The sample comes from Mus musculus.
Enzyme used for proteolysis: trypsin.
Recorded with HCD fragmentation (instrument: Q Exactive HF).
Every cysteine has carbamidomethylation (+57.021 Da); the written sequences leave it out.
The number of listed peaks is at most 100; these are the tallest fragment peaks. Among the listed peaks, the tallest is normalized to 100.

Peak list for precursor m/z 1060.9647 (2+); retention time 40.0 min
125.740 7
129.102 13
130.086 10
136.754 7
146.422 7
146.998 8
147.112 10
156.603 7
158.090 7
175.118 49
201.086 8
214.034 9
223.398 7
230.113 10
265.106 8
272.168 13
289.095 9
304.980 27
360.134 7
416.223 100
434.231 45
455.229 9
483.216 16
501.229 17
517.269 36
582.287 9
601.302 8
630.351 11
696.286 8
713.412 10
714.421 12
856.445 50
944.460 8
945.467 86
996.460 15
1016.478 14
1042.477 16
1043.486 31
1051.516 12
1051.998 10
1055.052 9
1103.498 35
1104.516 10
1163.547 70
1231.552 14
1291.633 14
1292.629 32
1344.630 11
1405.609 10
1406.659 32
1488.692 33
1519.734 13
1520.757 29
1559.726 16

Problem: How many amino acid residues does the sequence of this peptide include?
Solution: 20 residues.

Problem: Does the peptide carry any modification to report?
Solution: No reportable modification.

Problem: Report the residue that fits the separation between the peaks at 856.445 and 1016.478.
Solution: A difference of 160.033 is observed; it matches cysteine (C) with carbamidomethylation, residue mass 160.031.

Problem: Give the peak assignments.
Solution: 175.118 = y(1); 416.223 = y(4); 517.269 = y(5); 630.351 = y(6); 856.445 = y(8); 1016.478 = y(9); 1103.498 = y(10); 1231.552 = y(11); 1344.630 = y(12); 1488.692 = y(14); 1559.726 = y(15); 158.090 = y(1)-NH3

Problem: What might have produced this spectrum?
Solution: TGDCQAGSLQSCPELTPGSR (99%)
Probably co-isolated: EATQAVLDKPETLSSDASTR/2 at m/z 1060.02, with 201.086 = b(2); 434.231 = y(4); 501.229 = b(5); 1163.547 = y(11); 1291.633 = y(12); 1406.659 = y(13)